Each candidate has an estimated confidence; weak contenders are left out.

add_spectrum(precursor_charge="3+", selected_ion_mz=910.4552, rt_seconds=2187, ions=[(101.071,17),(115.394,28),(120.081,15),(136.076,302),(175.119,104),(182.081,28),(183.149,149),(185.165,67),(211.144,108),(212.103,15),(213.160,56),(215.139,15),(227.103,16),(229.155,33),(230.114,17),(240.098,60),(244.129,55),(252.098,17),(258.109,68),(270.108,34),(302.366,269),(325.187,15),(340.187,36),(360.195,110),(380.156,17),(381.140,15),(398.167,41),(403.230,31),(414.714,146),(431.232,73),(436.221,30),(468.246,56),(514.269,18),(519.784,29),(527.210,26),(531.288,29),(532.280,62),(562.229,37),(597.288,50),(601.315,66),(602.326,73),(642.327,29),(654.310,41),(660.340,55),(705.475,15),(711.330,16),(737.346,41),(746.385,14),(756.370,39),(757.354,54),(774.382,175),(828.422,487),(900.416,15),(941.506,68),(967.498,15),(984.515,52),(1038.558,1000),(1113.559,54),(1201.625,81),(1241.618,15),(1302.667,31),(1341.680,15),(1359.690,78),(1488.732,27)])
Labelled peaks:
175.12 → y1 +R
403.23 → y3 +LD
531.29 → y4 +Q
602.33 → y5 +A
828.42 → y7 +PE
414.71 → y7++
941.51 → y8 +L
1038.56 → y9 +P
519.78 → y9++
1201.63 → y10 +Y
601.32 → y10++
1302.67 → y11 +T
1359.69 → y12 +G
1488.73 → y13 +E
213.16 → b2 +LV
360.20 → b3 +M(ox)
431.23 → b4 +A
532.28 → b5 +T
660.34 → b6 +Q
774.38 → b7 +N
984.52 → b9 +PI
1113.56 → b10 +E
1241.62 → b11 +Q
1341.68 → y12-H2O
514.27 → b5-H2O
642.33 → b6-H2O
756.37 → b7-H2O
757.35 → b7-NH3
967.50 → b9-NH3
185.17 → a2
746.39 → a7
183.15 → PI-CO internal
211.14 → PI internal
212.10 → NP internal
227.10 → PE internal
230.11 → TQ internal
240.10 → EQ-H2O internal
258.11 → EQ internal
325.19 → NPI internal
340.19 → PIE internal
468.25 → PIEQ internal
597.29 → PIEQE internal
654.31 → PIEQEG internal
101.07 → imm Q
136.08 → imm Y
Candidates, best first:
#1 LVM(ox)ATQNPIEQEGTYPLPEAQLDR	99%
Precursor error: +2.2 ppm; Share of listed intensity explained: 85%; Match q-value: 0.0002; Observed mass: 2728.344 Da

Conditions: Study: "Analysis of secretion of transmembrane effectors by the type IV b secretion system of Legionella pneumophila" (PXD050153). The sample was obtained from Legionella pneumophila. Proteolysis was carried out with trypsin. Fragmentation by HCD; spectra measured on Q Exactive.